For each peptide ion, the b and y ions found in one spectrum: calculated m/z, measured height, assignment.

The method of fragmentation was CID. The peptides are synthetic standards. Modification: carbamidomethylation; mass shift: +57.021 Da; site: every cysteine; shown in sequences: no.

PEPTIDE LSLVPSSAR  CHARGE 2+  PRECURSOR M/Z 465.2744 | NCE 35
175.1190[2] y1
201.1234[45] b2
246.1561[1] y2
259.1401[21] y5++
308.6743[3] y6++
314.2074[63] b3
333.1881[2] y3
365.2163[24] y7++
408.7323[7] y8++
413.2758[601] b4
420.2201[7] y4
510.3286[5] b5
517.2729[999] y5
597.3607[2] b6
616.3413[114] y6
684.3926[3] b7
729.4254[130] y7
755.4298[3] b8
816.4574[17] y8

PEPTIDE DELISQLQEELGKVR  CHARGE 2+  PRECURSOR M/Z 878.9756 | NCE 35
245.0768[6] b2
274.1874[38] y2
358.1609[272] b3
402.2823[46] y3
459.3038[199] y4
471.2449[96] b4
479.7694[3] y8++
536.3115[34] y9++
558.2770[36] b5
572.3879[213] y5
600.3408[43] y10++
643.8568[489] y11++
686.3356[50] b6
700.3988[382] y12++
701.4304[255] y6
742.3856[2] b13++
756.9409[429] y13++
791.9198[5] b14++
799.4196[142] b7
821.4622[544] y14++
830.4730[346] y7
927.4782[36] b8
958.5316[559] y8
1056.5208[63] b9
1071.6157[547] y9
1185.5634[68] b10
1199.6743[240] y10
1286.7063[999] y11
1298.6475[38] b11
1355.6689[23] b12
1399.7904[113] y12
1483.7639[13] b13
1512.8744[9] y13
1582.8323[102] b14

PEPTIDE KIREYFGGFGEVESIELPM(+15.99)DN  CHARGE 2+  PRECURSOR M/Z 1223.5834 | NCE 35
395.1231[21] y3
398.2874[16] b3
492.1759[999] y4
527.3300[34] b4
605.2599[222] y5
690.3933[76] b5
692.3564[19] b12++
734.3026[40] y6
800.3937[22] b14++
837.4617[138] b6
847.3866[48] y7
856.9358[27] b15++
894.4832[88] b7
921.4570[26] b16++
934.4186[69] y8
951.5047[82] b8
1026.5255[112] b18++
1063.4612[39] y9
1098.5731[175] b9
1102.9939[55] y19++
1155.5946[49] b10
1159.5359[634] y20++
1162.5297[48] y10

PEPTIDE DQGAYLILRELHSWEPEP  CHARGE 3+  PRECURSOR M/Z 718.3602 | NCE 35
244.0928[7] b2
245.1132[4] y2
301.1143[2] b3
342.1660[19] y3
372.1514[3] b4
441.1931[6] y7++
471.2086[4] y4
535.2147[1] b5
562.2563[3] y9++
580.3090[2] b10++
636.8510[3] b11++
640.3069[13] y10++
648.2988[4] b6
657.2878[6] y5
696.8489[18] y11++
744.3199[1] y6
753.3910[1] y12++
761.3828[1] b7
809.9330[5] y13++
841.9361[19] b14++
874.4669[3] b8
881.3788[5] y7
891.4647[13] y14++
906.4574[219] b15++
926.9832[6] y15++
954.9838[31] b16++
955.4940[65] y16++
994.4629[4] y8
1019.5051[999] b17++
1019.5233[999] y17++
1030.5680[1] b9
1123.5055[2] y9
1159.6106[6] b10
1272.6947[1] b11
1279.6066[1] y10
1409.7535[1] b12
1682.8649[1] b14

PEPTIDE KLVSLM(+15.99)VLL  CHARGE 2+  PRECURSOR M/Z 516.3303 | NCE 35
242.1863[27] b2
245.1860[116] y2
271.1891[1] b5++
341.2547[145] b3
344.2544[56] y3
344.7068[56] b6++
394.2409[222] b7++
428.2867[58] b4
450.7830[999] b8++
491.2898[139] y4
541.3708[150] b5
604.3738[13] y5
688.4062[116] b6
691.4059[102] y6
787.4746[435] b7
790.4743[23] y7
900.5587[407] b8
903.5583[2] y8

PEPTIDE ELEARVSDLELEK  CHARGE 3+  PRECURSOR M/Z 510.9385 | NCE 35
147.1128[19] y1
195.1234[4] y3++
243.1339[55] b2
259.6447[9] y4++
276.1554[53] y2
300.1610[13] b5++
316.1867[134] y5++
349.6952[4] b6++
372.1765[17] b3
373.7002[163] y6++
389.2395[184] y3
393.2112[11] b7++
417.2162[326] y7++
450.7247[9] b8++
466.7504[125] y8++
518.2820[283] y4
544.8010[499] y9++
571.7880[56] b10++
580.3195[999] y10++
599.3148[13] b5
631.3661[255] y5
644.8408[730] y11++
692.8514[15] b12++
698.3832[15] b6
701.3828[11] y12++
746.3931[693] y6
833.4251[741] y7
900.4421[2] b8
932.4935[47] y8
1013.5262[2] b9
1255.6528[1] b11
1288.6743[1] y11

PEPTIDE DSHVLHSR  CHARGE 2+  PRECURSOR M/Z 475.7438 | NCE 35
175.1190[95] y1
203.0663[7] b2
220.1004[2] b4++
262.1510[146] y2
306.1848[13] y5++
340.1252[283] b3
345.1719[18] b6++
374.7143[999] y6++
388.6879[28] b7++
399.2099[332] y3
418.2303[791] y7++
439.1936[536] b4
512.2939[819] y4
552.2776[170] b5
611.3624[498] y5
689.3365[72] b6
748.4213[20] y6
776.3686[41] b7

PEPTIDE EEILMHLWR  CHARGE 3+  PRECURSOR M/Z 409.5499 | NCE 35
175.1190[2] y1
181.1028[1] y2++
237.6448[1] y3++
259.0925[4] b2
306.1743[114] y4++
361.1983[5] y2
371.6945[616] y5++
372.1765[616] b3
377.1836[3] b6++
428.2365[999] y6++
433.7257[1] b7++
474.2823[9] y3
484.7786[107] y7++
485.2606[69] b4
549.2999[2] y8++
611.3412[5] y4
616.3011[1] b5
742.3817[1] y5
753.3600[1] b6
866.4440[1] b7

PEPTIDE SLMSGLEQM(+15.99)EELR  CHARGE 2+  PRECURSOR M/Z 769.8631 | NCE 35
288.2030[126] y2
332.1638[34] b3
417.2456[99] y3
419.1959[58] b4
476.2173[42] b5
532.2581[11] y8++
546.2882[177] y4
560.7688[16] y9++
589.3014[165] b6
604.2848[344] y10++
669.8051[999] y11++
693.3236[252] y5
718.3440[164] b7
726.3471[17] y12++
821.3822[430] y6
846.4026[88] b8
950.4247[742] y7
993.4380[90] b9
1063.5088[168] y8
1120.5303[399] y9
1122.4806[112] b10
1207.5624[411] y10
1251.5232[131] b11
1338.6028[63] y11
1364.6072[129] b12